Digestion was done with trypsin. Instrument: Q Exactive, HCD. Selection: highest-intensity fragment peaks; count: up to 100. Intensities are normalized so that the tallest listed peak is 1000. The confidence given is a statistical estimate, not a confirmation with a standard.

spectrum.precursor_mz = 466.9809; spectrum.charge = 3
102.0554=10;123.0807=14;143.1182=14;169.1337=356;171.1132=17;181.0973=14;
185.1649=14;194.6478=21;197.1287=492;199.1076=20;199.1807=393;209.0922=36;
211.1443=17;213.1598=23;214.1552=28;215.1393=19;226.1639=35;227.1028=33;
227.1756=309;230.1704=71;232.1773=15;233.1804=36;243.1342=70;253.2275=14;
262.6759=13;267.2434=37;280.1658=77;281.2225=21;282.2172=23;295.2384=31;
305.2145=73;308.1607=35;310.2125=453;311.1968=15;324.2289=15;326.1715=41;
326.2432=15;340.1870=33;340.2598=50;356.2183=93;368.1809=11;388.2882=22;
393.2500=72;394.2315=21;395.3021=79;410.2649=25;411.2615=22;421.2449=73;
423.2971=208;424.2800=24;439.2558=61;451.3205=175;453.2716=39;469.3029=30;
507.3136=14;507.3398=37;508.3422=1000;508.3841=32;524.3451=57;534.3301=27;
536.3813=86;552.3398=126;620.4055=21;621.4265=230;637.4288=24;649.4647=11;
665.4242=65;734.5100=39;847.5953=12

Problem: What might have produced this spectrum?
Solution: LLEPVLLLGK(tmtpro)
Confidence: 99%

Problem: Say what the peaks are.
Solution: 508.3422 y2, 197.1287 PV internal, 310.2125 PVL internal, 199.1807 a2, 169.1337 PV-CO internal, 227.1756 b2, 621.4265 y3, 423.2971 PVLL internal, 451.3205 y1, 552.3398 b5, 356.2183 b3, 536.3813 PVLLL internal, 305.2145 whole tag, 243.1342 LE internal, 665.4242 b6, 439.2558 LEPV internal, 524.3451 a5, 340.2598 LLL internal, 326.1715 EPV internal, 734.5100 y4, 453.2716 b4, 209.0922 EP-H2O internal, 226.1639 y1++, 308.1607 EPV-H2O internal, 227.1028 EP internal, 340.1870 LEP internal, 534.3301 b5-H2O, 637.4288 a6, 213.1598 VL internal, 199.1076 EP-CO internal, 215.1393 LE-CO internal, 171.1132 LG internal, 326.2432 VLL internal, 185.1649 VL-CO internal, 143.1182 LG-CO internal, 847.5953 y5, 102.0554 Imm-E

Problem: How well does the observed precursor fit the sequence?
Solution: The calculated m/z comes out at 466.9800, for an error of +1.9 ppm.